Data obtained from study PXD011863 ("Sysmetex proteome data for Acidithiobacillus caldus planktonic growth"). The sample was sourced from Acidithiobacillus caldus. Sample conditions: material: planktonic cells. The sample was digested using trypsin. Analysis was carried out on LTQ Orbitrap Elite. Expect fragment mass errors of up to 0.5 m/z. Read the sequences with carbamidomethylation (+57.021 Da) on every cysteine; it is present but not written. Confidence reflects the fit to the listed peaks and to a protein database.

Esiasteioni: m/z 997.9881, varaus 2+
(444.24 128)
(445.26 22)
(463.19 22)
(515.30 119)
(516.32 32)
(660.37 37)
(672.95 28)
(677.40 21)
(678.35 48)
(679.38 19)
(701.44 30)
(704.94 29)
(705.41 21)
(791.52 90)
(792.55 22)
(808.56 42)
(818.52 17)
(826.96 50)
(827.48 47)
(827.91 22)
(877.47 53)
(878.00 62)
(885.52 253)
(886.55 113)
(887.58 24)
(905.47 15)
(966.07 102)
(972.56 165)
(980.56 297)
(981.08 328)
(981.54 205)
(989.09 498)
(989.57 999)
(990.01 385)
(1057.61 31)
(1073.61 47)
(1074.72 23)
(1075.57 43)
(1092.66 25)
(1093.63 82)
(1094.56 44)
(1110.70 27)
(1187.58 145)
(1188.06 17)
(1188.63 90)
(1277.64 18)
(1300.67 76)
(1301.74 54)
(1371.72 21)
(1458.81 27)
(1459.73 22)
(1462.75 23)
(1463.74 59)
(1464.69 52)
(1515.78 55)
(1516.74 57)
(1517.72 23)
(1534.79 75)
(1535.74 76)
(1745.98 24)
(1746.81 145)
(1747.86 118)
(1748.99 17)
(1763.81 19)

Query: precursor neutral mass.
1993.962 Da, the result of (m/z minus 1.00728) times 2.

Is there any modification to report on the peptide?
The answer is no.

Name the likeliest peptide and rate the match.
QLTHGSAINTSPSWAPDGR
Conf.: firm

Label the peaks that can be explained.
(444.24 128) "y4"
(445.26 22) "y4 isotope"
(463.19 22) "b4-NH3"
(515.30 119) "y5"
(516.32 32) "y5 isotope"
(660.37 37) "unassigned"
(672.95 28) "unassigned"
(677.40 21) "b7-H2O"
(678.35 48) "b7-NH3"
(679.38 19) "b7-NH3 isotope"
(701.44 30) "y6"
(704.94 29) "unassigned"
(705.41 21) "unassigned"
(791.52 90) "b8-NH3"
(792.55 22) "b8-NH3 isotope"
(808.56 42) "b8"
(818.52 17) "unassigned"
(826.96 50) "y16(2+)"
(827.48 47) "unassigned"
(827.91 22) "unassigned"
(877.47 53) "y17(2+)"
(878.00 62) "unassigned"
(885.52 253) "y8"
(886.55 113) "y8 isotope"
(887.58 24) "unassigned"
(905.47 15) "b9-NH3"
(966.07 102) "unassigned"
(972.56 165) "y9"
(980.56 297) "unassigned"
(981.08 328) "unassigned"
(981.54 205) "unassigned"
(989.09 498) "prec-H2O(2+)"
(989.57 999) "unassigned"
(990.01 385) "unassigned"
(1057.61 31) "unassigned"
(1073.61 47) "y10"
(1074.72 23) "y10 isotope"
(1075.57 43) "unassigned"
(1092.66 25) "b11-H2O"
(1093.63 82) "b11-NH3"
(1094.56 44) "b11-NH3 isotope"
(1110.70 27) "b11"
(1187.58 145) "y11"
(1188.06 17) "unassigned"
(1188.63 90) "unassigned"
(1277.64 18) "b13-NH3"
(1300.67 76) "y12"
(1301.74 54) "y12 isotope"
(1371.72 21) "y13"
(1458.81 27) "y14"
(1459.73 22) "y14 isotope"
(1462.75 23) "b14-H2O"
(1463.74 59) "b14-NH3"
(1464.69 52) "b14-NH3 isotope"
(1515.78 55) "y15"
(1516.74 57) "y15 isotope"
(1517.72 23) "unassigned"
(1534.79 75) "b15-NH3"
(1535.74 76) "b15-NH3 isotope"
(1745.98 24) "b17-H2O"
(1746.81 145) "b17-NH3"
(1747.86 118) "b17-NH3 isotope"
(1748.99 17) "unassigned"
(1763.81 19) "b17"